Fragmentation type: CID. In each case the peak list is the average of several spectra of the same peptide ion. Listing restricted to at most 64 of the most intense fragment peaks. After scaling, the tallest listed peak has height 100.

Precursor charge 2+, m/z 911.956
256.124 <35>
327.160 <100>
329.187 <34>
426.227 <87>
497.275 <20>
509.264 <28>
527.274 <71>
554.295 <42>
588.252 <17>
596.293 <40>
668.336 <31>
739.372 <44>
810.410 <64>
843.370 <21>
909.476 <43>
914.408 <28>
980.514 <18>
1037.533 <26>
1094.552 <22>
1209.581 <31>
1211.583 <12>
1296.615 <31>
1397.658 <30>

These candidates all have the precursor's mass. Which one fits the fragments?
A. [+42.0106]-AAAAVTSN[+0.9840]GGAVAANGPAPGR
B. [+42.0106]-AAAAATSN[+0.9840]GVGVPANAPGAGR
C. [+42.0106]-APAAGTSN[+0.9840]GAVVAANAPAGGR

The answer is A, [+42.0106]-AAAAVTSN[+0.9840]GGAVAANGPAPGR. The matched b and y ions number 19 for A, 5 for B and 1 for C.

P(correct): 99%
Marked peaks: 256.124 is b3 | 327.160 is b4 | 329.187 is y3 | 426.227 is b5 | 497.275 is y5 | 509.264 is b6-H2O | 527.274 is b6 | 554.295 is y6 | 596.293 is b7-H2O | 668.336 is y7 | 739.372 is y8 | 810.410 is y9 | 843.370 is b10 | 909.476 is y10 | 914.408 is b11 | 980.514 is y11 | 1037.533 is y12 | 1094.552 is y13 | 1209.581 is y14 | 1296.615 is y15 | 1397.658 is y16